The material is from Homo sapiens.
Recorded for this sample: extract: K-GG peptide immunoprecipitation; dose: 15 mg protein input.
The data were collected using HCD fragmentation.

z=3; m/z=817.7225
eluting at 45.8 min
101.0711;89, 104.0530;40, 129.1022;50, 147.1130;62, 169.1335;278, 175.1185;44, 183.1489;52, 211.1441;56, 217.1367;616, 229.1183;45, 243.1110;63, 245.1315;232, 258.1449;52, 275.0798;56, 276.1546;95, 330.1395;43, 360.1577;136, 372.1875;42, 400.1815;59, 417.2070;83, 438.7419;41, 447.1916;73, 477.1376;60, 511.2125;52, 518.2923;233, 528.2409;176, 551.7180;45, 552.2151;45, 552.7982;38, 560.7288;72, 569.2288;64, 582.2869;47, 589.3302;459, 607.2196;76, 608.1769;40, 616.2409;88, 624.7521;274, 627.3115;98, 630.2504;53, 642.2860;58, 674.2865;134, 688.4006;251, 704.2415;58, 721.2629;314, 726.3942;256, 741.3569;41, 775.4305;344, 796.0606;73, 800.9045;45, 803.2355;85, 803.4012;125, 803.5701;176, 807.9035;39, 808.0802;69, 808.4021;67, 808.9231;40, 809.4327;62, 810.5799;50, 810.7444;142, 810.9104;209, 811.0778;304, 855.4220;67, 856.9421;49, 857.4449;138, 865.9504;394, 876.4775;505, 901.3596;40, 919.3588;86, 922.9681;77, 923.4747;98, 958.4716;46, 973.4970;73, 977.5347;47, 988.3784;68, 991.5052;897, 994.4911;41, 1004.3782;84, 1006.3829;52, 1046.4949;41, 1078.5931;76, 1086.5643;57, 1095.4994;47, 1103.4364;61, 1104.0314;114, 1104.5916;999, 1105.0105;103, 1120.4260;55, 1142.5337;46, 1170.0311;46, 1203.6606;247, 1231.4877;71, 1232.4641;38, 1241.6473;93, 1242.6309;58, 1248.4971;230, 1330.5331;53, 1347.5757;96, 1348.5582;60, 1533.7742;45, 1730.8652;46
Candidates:
* IMDSC[+57.0215]NPTSNQ[+0.9840]VLDTSVAKEKL | about even
* IMDSC[+57.0215]NPTSN[+0.9840]QVLDTSVAKEKL | less likely
* IMDSC[+57.0215]NPTSNQVLDTSVAKEKL at M+1 | less likely
Protein match: Retroelement silencing factor 1 (RESF1, Q9HCM1) | Location: 372-393 | Measured neutral mass: 2450.146 Da
What each peak is under the best match: y16++ 865.9504, y17++ 922.9681, y19++ 1046.4949, y20++ 1104.0314, b2+ 245.1315, b3+ 360.1577, b4+ 447.1916, b5+ 607.2196, b6+ 721.2629, b8+ 919.3588, b9+ 1006.3829, b10+ 1120.4260, b12+ 1348.5582, y15-NH3++ 808.9231, y16-H2O++ 856.9421, y16-NH3++ 857.4449, y18-NH3++ 994.4911, y20-NH3++ 1095.4994, b6-NH3+ 704.2415, b8-H2O+ 901.3596, b9-H2O+ 988.3784, b11-H2O+ 1231.4877, b11-NH3+ 1232.4641, b12-H2O+ 1330.5331, a2+ 217.1367, SVA internal 258.1449, NPTS internal 400.1815, DSC[+57.0215]N internal 477.1376, imm. M 104.0530, y17++ isotope 923.4747